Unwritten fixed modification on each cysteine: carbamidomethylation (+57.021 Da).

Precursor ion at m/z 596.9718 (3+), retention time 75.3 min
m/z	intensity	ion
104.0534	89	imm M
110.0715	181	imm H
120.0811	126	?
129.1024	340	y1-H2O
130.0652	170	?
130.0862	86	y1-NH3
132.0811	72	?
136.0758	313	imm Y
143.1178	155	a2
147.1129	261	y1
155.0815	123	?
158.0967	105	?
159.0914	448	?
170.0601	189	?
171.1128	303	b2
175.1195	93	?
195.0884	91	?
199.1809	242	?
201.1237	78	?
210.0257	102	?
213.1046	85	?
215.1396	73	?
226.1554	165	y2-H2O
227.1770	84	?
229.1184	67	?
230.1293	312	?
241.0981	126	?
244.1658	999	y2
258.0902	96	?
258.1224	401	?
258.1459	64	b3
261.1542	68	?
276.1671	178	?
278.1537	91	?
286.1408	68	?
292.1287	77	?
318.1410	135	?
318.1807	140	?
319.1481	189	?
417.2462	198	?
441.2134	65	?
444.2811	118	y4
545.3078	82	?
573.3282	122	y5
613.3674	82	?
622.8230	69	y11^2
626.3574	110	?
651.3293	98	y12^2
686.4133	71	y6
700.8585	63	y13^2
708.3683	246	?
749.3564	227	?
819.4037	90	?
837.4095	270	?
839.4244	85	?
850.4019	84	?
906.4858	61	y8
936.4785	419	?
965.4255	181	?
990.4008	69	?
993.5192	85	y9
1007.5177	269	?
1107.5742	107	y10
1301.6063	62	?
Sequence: LGSMVGHNSGYIQ[+0.9840]SLPK
Est. probability: 99%
Mods: deamidation on Q13
Elemental formula: C78H125N21O25S
Calculated mass: 1787.8876 Da
Mass error: +3.3 ppm
Intensity explained: 36%
Bond coverage: 13 of 16
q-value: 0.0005
Source protein: Nucleosome assembly protein 1-like 1 (DPMN_000797, A0A9D4RQ98)
Order not shown by the fragments: L1-G2, G10-Y11, S14-L15

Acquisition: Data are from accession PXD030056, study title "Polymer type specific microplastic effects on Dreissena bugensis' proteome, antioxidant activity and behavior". Material from Dreissena rostriformis bugensis was analysed. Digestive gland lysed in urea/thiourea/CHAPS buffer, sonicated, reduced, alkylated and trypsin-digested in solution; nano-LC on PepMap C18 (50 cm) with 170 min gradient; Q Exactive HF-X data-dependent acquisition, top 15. Sample details: material: digestive gland. Protease: trypsin. These spectra were measured on Q Exactive HF-X.